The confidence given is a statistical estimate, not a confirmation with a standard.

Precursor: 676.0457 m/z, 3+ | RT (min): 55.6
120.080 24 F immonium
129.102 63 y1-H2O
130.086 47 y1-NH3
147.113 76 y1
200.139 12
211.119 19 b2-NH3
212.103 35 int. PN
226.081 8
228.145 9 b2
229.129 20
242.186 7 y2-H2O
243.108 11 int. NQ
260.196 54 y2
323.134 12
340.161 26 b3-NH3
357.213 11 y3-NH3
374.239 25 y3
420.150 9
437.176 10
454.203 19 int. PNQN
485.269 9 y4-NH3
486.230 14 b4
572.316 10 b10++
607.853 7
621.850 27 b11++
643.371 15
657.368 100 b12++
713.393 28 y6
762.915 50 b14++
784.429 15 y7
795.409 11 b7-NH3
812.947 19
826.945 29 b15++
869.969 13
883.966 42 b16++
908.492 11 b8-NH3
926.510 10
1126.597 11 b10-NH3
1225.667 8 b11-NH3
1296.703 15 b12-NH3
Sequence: AREEGIRLFAVAPNQNLK
Match probability: 99%
Other contenders: none found
Elemental formula: C89H148N28O26; Precursor mass error: +1.6 ppm; Intensity explained: 86%; Taxon: Homo sapiens; Neutral mass: 2025.115 Da

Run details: The sample was obtained from Homo sapiens. Sample details: clinical group: histologically normal; time: adult; material: rectum; extract: basic reversed-phase peptide fractionation; method: basic reversed-phase fractionation, LTQ Orbitrap Elite; fraction: 19. Proteolysis was carried out with trypsin. MS2 fragmentation method: HCD.